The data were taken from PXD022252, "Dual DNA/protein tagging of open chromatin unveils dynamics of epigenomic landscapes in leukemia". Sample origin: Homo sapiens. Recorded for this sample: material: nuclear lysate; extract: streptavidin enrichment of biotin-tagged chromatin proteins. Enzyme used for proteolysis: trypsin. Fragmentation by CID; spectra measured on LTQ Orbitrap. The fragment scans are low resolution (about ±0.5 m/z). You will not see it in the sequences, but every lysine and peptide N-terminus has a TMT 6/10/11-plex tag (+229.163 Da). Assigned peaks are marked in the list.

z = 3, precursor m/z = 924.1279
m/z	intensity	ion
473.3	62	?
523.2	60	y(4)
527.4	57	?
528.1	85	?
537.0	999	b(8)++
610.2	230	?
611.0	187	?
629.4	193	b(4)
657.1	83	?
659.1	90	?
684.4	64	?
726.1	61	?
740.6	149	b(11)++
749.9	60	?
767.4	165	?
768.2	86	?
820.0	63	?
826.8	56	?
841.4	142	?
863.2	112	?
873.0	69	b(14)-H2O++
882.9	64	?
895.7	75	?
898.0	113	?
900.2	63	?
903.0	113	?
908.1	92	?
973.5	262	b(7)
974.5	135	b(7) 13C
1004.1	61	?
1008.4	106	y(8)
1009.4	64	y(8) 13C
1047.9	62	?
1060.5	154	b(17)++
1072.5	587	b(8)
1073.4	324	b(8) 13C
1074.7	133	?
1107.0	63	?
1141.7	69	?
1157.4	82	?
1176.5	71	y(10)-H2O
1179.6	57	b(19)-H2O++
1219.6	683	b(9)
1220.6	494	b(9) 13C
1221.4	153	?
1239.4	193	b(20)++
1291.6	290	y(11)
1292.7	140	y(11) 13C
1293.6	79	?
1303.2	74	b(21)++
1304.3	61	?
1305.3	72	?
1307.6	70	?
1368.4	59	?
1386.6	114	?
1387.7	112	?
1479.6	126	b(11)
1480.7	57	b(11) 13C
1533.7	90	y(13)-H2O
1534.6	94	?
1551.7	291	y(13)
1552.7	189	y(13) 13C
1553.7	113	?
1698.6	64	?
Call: GQLTTDQVFPYPSVLNEEQTQF
Estimated probability: 0.90
PTMs: only the fixed ones
Molecular formula: C122[13C]4H189N28[15N]O41
Precursor mass error: -2.9 ppm
Backbone bonds with an ion: 10 of 21
Protein: Very long-chain specific acyl-CoA dehydrogenase, mitochondrial (ACADVL, P49748)
Location: 80-101
Species: Homo sapiens
Peptide ends: one end was not made by the enzyme
Order not shown by the fragments: G1-T4, T5-Q7, P10-Y11, P12-V14, L15-E17, Q19-T20